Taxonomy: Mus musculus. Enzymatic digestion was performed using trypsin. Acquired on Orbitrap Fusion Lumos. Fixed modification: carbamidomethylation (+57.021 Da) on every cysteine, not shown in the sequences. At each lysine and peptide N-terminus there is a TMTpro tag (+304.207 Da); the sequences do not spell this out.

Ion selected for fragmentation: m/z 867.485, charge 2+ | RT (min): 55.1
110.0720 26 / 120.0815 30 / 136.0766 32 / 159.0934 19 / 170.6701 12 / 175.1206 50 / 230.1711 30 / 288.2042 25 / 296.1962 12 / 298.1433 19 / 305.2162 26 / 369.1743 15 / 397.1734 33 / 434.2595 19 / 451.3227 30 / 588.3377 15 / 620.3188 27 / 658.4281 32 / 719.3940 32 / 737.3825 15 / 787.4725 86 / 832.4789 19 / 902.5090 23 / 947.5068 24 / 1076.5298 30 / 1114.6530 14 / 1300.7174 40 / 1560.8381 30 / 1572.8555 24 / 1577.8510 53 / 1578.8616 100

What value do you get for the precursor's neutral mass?
1732.955 Da [(m/z − 1.00728) × 2].

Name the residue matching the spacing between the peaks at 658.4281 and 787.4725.
The residue matching the gap of 129.0444 is glutamate (E), residue mass 129.0426.

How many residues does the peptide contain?
Residue count: 13.

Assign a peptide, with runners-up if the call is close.
  EGEVLDELSLLGR	firm

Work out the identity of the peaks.
y1: 175.1206
cleaved tag: 305.2162
b1: 434.2595
b3: 620.3188
y6: 658.4281
b4: 719.3940
y7: 787.4725
b5: 832.4789
b6: 947.5068
y10: 1114.6530
y12: 1300.7174

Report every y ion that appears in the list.
y1, y6, y7, y10 and y12.

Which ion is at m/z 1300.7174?
The ion at m/z 1300.7174 is y12, corresponding to the last 12 residues (GEVLDELSLLGR), charge 1+.